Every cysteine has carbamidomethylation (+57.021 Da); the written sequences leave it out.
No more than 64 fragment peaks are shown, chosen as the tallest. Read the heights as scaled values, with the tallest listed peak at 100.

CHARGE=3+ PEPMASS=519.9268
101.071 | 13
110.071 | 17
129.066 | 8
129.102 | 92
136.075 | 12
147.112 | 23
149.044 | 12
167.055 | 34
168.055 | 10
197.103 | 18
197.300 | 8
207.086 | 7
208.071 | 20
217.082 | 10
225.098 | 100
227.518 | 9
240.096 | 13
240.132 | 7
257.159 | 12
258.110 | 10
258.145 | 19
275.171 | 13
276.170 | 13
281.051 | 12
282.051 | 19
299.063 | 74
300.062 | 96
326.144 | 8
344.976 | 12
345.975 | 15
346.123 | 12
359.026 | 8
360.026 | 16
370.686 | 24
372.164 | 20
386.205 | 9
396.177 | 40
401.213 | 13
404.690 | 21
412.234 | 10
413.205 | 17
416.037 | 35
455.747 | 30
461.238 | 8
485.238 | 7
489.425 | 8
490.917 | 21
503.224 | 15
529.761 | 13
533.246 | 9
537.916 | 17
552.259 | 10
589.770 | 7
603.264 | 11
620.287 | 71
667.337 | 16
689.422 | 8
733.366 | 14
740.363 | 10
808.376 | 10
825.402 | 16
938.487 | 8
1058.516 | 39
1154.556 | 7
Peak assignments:
- 147.112: y1
- 275.171: y2
- 533.246: y4
- 620.287: y5
- 733.366: y6
- 1058.516: y9
- 529.761: y9++
- 667.337: y11++
- 490.917: y12+++
- 225.098: b2
- 372.164: b3
- 825.402: b7
- 413.205: b7++
- 938.487: b8
- 1154.556: b10
- 129.102: y1-H2O
- 257.159: y2-H2O
- 258.145: y2-NH3
- 386.205: y3-H2O
- 603.264: y5-NH3
- 207.086: b2-H2O
- 808.376: b7-NH3
- 404.690: b7-NH3++
- 461.238: b8-NH3++
- 197.103: a2
- 326.144: int PNN
- 346.123: int SEE
- 101.071: immonium Q
- 110.071: immonium H
Candidate: SHFKPNNISEEQK, 99%
Elemental formula: C67H104N20O23; Calculated mass: 1556.7583 Da; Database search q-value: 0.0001; From protein: LETM1 domain-containing protein YLH47, mitochondrial (YLH47, Q06493); Taxon: Saccharomyces cerevisiae; Observed mass: 1556.759 Da

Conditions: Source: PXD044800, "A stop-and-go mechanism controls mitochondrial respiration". The sample was taken from Saccharomyces cerevisiae. The protein sample was treated with trypsin for digestion. MS/MS acquired on Orbitrap Exploris 480.